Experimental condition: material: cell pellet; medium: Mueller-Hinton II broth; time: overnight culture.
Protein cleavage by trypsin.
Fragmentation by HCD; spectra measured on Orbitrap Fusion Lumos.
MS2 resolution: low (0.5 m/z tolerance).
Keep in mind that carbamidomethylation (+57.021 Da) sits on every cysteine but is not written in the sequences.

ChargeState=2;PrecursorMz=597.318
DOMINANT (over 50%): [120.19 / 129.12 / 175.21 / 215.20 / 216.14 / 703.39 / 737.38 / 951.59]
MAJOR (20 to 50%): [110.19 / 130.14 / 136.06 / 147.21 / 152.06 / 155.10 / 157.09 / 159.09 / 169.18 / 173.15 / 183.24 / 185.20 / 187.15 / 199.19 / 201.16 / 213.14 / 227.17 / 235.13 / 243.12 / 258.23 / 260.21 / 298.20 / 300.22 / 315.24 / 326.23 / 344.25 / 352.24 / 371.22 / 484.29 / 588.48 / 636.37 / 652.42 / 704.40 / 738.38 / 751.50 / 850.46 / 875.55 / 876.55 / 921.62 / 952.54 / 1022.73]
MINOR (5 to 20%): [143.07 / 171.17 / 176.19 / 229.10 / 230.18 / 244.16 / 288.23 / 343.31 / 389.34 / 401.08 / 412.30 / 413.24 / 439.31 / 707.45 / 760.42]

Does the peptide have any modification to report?
None to report.

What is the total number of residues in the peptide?
Its length is 9 residues.

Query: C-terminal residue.
R = arginine.

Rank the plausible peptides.
LETLTWQFR
Estimated probability: 0.99
Not ruled out: n/a

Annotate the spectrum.
120.19 -> imm F; 157.09 -> y1-H2O+; 159.09 -> imm W; 175.21 -> y1+; 215.20 -> a2+; 243.12 -> b2+; 326.23 -> b3-H2O+; 344.25 -> b3+; 439.31 -> b4-H2O+; 588.48 -> precursor-H2O++; 636.37 -> y4+; 737.38 -> y5+; 738.38 -> y5+ 13C; 850.46 -> y6+; 951.59 -> y7+; 952.54 -> y7+ 13C

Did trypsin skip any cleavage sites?
Count: 0.

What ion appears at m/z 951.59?
mz=951.59; ion=y7+; description=the last 7 residues (TLTWQFR), charge 1+

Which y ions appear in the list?
y1, y4, y5, y6 and y7.

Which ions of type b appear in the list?
b2 and b3.